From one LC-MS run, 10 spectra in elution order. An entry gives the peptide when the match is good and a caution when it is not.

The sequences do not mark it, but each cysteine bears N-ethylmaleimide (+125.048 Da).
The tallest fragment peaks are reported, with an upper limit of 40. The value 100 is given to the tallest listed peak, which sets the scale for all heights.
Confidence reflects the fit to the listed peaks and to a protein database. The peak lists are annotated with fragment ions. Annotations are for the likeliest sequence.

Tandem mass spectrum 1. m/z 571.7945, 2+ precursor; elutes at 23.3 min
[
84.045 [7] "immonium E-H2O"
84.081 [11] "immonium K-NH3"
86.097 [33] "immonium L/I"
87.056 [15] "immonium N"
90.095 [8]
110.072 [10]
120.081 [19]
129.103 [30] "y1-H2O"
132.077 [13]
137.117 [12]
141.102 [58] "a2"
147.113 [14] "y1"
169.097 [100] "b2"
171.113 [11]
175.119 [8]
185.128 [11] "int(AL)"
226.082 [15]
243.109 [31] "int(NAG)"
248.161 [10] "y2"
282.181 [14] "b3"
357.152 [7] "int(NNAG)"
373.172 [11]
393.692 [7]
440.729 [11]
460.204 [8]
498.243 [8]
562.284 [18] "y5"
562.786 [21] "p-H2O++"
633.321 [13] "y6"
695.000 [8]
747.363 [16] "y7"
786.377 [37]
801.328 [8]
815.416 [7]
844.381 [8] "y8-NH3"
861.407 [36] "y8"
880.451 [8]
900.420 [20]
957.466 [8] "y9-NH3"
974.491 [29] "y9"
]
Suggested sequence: [Delta:H(2)C(2)]-AALNNAGQETK
Probability correct: 0.85
Modifications: an acetaldehyde adduct on the N-terminus
Mass error: +1.5 ppm
Explained intensity: 68%
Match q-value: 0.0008
Protein match: Probable methylcrotonoyl-CoA carboxylase beta chain, mitochondrial (Mccc2, Q9V9A7)

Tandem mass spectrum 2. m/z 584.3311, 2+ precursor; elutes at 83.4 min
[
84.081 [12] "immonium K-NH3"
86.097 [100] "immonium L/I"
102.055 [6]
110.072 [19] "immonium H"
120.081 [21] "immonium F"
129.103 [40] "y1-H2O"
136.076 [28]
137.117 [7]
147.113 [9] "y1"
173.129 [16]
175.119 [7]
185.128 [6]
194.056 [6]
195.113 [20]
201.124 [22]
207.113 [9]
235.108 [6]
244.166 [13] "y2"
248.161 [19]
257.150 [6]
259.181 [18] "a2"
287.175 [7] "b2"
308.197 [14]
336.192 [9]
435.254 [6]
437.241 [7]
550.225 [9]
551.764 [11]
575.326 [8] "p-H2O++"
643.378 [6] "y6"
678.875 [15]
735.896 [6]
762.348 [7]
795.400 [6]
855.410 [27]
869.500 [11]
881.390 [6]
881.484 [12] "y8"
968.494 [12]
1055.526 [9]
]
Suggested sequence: [Delta:H(2)C(2)]-LFTHAQLSPK
Probability correct: 0.35

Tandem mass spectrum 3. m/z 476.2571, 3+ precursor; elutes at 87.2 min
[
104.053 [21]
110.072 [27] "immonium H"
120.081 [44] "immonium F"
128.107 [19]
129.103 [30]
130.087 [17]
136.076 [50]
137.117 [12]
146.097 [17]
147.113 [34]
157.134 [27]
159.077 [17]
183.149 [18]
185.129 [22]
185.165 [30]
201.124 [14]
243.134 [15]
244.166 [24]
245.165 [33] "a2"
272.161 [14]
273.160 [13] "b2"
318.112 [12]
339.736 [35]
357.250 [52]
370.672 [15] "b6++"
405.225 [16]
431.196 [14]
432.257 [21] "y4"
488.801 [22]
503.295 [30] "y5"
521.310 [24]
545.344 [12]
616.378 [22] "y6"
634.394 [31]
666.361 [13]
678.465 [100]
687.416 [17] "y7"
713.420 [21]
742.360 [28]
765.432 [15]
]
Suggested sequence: [Delta:H(2)C(2)]-VFNDHTALATGVR
Probability correct: 0.35

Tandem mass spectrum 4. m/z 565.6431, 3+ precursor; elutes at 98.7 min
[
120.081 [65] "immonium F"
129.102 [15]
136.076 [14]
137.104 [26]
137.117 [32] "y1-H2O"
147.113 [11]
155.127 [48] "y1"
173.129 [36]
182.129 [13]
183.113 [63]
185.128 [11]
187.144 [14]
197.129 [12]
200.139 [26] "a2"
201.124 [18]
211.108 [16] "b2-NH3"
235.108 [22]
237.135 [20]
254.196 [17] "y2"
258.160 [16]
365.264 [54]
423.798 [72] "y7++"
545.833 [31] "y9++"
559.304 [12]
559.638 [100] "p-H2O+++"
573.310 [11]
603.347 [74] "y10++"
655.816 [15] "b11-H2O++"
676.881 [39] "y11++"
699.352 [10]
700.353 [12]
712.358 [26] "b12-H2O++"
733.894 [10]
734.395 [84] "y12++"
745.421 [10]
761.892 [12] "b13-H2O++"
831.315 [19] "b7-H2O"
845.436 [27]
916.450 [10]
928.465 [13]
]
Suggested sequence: QVDFDEDTR[Label:13C(6)15N(4)]VLLVK[Label:13C(6)15N(2)]
Probability correct: 0.99
Modifications: a heavy SILAC label on R9 and a heavy SILAC label on K14
Mass error: +4.1 ppm
Explained intensity: 60%
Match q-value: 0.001

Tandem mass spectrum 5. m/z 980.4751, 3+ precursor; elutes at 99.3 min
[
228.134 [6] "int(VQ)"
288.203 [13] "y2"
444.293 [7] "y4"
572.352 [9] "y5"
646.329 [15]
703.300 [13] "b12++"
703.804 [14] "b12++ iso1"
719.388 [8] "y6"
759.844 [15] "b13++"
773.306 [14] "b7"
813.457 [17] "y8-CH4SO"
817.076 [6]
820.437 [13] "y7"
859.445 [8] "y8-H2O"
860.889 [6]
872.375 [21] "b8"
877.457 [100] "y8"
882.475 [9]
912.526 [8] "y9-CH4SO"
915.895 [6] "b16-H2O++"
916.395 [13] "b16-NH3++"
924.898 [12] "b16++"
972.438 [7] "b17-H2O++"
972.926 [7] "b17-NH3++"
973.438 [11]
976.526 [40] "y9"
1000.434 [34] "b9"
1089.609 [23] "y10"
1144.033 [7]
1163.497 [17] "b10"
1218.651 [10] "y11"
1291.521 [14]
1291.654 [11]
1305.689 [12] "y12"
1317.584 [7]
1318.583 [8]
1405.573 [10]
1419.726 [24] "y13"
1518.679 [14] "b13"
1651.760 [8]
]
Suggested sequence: SRDSPDDVQYQNINSELVGTM[Oxidation]QGVIR isolated at M+2
Probability correct: 0.99
Modifications: oxidation on M21
Explained intensity: 81%
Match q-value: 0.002
Protein match: Signal recognition particle receptor subunit alpha homolog (SrpRalpha, Q9U5L1)

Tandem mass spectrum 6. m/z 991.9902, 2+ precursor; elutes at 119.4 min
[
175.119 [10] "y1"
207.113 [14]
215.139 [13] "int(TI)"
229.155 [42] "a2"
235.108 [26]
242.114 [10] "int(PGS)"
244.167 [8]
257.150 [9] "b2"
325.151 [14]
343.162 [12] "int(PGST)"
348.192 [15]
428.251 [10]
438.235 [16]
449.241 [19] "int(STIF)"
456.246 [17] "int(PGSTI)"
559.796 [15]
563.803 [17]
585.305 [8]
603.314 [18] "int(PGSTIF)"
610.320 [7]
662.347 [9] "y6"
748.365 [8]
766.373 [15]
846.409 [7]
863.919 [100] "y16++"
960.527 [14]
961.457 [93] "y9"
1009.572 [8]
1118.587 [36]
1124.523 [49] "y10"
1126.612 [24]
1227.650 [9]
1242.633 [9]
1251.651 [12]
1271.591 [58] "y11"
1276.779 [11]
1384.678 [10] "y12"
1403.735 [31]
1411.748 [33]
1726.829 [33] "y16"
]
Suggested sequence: [Acetyl]-TIPGSTIFYPSDAVSTER
Probability correct: 0.35

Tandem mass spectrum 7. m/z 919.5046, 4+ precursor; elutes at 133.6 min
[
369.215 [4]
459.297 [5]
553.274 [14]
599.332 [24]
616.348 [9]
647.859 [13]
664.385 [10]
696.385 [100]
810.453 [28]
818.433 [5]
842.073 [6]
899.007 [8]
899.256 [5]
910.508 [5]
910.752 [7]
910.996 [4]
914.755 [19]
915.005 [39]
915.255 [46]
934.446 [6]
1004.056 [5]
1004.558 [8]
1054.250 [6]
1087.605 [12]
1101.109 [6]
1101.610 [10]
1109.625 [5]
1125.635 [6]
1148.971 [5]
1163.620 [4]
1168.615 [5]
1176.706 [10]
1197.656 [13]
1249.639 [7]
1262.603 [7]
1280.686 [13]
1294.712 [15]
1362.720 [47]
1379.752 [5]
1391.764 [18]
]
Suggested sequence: no confident match

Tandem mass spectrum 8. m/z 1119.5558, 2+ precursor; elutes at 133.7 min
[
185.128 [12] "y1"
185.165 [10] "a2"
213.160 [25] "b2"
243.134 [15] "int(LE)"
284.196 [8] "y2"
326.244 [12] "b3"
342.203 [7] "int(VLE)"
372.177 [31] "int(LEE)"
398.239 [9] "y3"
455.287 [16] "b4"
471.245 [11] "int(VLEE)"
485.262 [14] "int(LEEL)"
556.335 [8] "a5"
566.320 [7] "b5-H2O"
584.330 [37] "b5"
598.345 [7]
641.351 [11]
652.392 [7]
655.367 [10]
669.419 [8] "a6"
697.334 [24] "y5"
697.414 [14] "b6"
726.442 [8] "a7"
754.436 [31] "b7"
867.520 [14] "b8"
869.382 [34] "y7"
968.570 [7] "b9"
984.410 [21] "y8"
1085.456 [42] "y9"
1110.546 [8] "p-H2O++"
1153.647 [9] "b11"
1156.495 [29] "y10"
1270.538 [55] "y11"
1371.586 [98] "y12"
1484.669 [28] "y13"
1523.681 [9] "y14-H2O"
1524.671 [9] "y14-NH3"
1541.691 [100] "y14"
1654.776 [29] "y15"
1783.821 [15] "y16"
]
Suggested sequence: LVLEELGLTNATDGDCANVR[Label:13C(6)15N(4)]
Probability correct: 0.99
Modifications: a heavy SILAC label on R20
Mass error: +4.3 ppm
Explained intensity: 96%
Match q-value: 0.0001

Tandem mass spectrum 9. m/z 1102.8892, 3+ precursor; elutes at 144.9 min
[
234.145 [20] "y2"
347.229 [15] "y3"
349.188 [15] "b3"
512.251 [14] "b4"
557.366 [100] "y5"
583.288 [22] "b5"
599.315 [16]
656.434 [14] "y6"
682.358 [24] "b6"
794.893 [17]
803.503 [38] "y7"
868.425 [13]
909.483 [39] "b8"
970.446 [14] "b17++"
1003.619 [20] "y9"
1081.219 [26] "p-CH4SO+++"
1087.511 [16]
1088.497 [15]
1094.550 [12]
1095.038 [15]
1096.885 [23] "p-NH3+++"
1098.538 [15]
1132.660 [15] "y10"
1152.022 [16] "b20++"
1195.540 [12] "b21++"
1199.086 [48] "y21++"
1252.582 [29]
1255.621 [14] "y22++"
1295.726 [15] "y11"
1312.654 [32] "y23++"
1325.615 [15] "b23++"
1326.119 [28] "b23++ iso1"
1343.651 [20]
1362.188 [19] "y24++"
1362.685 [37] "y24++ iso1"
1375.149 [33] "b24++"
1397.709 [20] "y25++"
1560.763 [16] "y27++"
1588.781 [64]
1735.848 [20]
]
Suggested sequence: GKYYAVNIPLRDGM[Oxidation]DDDAYESIFVPIISK isolated at M+1
Probability correct: 0.99
Modifications: oxidation on M14
Explained intensity: 74%
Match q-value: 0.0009

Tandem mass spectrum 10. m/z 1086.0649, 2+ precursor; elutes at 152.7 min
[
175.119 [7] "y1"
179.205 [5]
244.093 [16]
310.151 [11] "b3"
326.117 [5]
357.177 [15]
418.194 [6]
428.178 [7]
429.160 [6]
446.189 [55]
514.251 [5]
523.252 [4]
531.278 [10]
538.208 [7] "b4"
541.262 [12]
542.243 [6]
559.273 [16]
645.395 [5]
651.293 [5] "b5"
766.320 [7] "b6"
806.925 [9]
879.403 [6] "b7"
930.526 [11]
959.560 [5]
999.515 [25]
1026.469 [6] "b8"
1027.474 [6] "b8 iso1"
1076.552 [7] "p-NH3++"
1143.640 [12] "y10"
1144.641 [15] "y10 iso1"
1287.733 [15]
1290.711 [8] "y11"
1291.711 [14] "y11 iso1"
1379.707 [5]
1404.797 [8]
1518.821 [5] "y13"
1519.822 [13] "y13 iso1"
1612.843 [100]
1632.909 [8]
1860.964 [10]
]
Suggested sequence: TAHCIDLFGQSVEELLLR isolated at M+2
Probability correct: 0.70
Close rivals: TAHCIDLFGQ[Deamidated]SVEELLLR isolated at M+1 0.15
A deamidated peptide is hard to tell from a heavier isotope of the unmodified one.

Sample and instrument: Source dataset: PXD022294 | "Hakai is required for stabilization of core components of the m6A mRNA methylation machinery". Sample source (organism): Drosophila melanogaster. Sample conditions: strain: S2R+; material: cells; silac mix: Hakai knockdown (heavy) vs lacZ control knockdown (light), forward. Protease: trypsin. Note that the data were acquired on Q Exactive Plus with HCD fragmentation.